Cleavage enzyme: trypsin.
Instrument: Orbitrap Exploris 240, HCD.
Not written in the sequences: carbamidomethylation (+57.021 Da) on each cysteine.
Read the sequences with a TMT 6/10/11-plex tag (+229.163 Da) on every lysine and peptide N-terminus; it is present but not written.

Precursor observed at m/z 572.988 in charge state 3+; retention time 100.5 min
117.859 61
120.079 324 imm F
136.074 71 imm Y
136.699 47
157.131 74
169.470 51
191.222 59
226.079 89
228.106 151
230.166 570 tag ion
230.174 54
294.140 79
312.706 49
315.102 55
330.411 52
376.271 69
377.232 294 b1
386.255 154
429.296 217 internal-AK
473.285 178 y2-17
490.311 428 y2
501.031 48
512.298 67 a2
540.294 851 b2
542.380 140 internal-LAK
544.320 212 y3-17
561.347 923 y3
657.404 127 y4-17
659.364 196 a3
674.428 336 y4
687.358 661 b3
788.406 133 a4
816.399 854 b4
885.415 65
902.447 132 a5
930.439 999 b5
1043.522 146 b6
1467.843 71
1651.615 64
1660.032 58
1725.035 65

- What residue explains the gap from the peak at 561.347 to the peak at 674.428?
  Measured gap 113.081 versus residue mass 113.084: a match to leucine or isoleucine (L/I).

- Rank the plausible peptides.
  FYFENLLAKN
Reliability: 99%

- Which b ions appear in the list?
  b1, b2, b3, b4, b5 and b6.

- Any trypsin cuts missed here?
  Total missed: 1 (after K9).

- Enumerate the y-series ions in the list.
  y2, y3 and y4.